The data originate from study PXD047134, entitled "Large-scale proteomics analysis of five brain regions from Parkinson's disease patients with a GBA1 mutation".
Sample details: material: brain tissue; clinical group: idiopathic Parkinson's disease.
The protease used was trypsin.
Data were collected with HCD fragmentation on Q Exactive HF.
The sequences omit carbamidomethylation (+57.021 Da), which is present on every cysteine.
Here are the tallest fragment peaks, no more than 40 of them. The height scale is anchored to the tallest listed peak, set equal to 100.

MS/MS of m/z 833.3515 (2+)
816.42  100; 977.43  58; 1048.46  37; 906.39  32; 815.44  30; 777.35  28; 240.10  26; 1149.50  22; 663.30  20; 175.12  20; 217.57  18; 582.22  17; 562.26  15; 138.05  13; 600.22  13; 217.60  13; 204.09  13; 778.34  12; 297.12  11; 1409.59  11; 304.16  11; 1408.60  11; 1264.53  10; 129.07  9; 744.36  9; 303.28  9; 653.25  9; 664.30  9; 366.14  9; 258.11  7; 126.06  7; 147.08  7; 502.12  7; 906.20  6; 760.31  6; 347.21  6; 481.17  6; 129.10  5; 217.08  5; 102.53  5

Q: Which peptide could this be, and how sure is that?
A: EQGSN(+0.98)TAAENTGSNER
Confidence in the match: 99%
Runners-up: -

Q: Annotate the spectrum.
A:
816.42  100 [?]; 977.43  58 [y9]; 1048.46  37 [y10]; 906.39  32 [y8]; 815.44  30 [?]; 777.35  28 [y7]; 240.10  26 [b2-H2O]; 1149.50  22 [y11]; 663.30  20 [y6]; 175.12  20 [y1]; 217.57  18 [?]; 582.22  17 [?]; 562.26  15 [y5]; 138.05  13 [?]; 600.22  13 [b6-H2O]; 217.60  13 [?]; 204.09  13 [?]; 778.34  12 [?]; 297.12  11 [b3-H2O]; 1409.59  11 [?]; 304.16  11 [y2]; 1408.60  11 [y14]; 1264.53  10 [y12]; 129.07  9 [?]; 744.36  9 [?]; 303.28  9 [?]; 653.25  9 [?]; 664.30  9 [?]; 366.14  9 [?]; 258.11  7 [b2]; 126.06  7 [?]; 147.08  7 [?]; 502.12  7 [?]; 906.20  6 [?]; 760.31  6 [b8]; 347.21  6 [?]; 481.17  6 [?]; 129.10  5 [?]; 217.08  5 [int(N(+0.98)T)]; 102.53  5 [?]

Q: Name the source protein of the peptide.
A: Tyrosine-protein phosphatase non-receptor type substrate 1 (SIRPA, P78324), residues 355 to 370.

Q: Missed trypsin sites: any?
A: No, none.

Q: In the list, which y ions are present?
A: y1, y2, y5, y6, y7, y8, y9, y10, y11, y12 and y14.